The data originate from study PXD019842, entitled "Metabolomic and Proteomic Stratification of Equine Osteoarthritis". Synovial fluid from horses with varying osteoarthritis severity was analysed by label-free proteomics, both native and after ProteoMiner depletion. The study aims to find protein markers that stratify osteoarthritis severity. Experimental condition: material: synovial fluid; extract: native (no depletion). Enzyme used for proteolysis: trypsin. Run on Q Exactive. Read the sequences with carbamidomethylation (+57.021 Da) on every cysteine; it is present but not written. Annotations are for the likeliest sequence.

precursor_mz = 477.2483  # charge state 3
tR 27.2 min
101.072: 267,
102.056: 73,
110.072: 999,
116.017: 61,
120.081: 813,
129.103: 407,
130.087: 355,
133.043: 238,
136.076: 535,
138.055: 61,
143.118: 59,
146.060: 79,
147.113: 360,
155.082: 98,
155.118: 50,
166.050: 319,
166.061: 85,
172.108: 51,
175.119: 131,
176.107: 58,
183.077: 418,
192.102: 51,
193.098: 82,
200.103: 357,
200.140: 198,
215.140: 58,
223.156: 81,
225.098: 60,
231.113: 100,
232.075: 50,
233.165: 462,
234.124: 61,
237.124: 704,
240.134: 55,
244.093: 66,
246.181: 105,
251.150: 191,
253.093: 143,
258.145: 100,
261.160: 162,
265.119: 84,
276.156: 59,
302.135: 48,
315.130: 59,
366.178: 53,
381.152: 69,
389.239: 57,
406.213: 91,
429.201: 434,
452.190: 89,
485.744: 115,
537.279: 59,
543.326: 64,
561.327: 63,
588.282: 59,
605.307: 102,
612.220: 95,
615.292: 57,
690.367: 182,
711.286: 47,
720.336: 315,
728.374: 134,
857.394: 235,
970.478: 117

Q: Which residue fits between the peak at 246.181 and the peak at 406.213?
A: Gap of 160.032 observed, consistent with residue mass 160.031 for cysteine (C) with carbamidomethylation.

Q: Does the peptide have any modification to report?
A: No, none to report.

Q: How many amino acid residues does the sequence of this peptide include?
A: Its length is 12 residues.

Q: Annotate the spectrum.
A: 101.072 is immonium Q; 110.072 is immonium H; 120.081 is immonium F; 129.103 is y1-18; 130.087 is y1-17; 133.043 is immonium C(cam); 147.113 is y1; 172.108 is a2; 183.077 is b2-17; 200.103 is b2; 223.156 is int LH-28; 225.098 is int HD-28; 232.075 is int AC; 233.165 is int FI-28; 244.093 is int DQ; 246.181 is y2; 251.150 is int LH; 253.093 is int HD; 261.160 is int FI; 315.130 is int DQA; 366.178 is int LHD; 381.152 is int HDQ; 406.213 is y3; 429.201 is y7(2+); 452.190 is int HDQA; 485.744 is y8(2+); 588.282 is y5-17; 605.307 is y5; 720.336 is y6; 857.394 is y7; 970.478 is y8

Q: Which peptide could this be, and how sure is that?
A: AQFILHDQACVK [firm, 99%]

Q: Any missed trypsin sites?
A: Missed cleavages: none.

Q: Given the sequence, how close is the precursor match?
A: The mass error is +3.3 ppm, as the calculated m/z is 477.2467.

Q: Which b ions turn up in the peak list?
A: b2.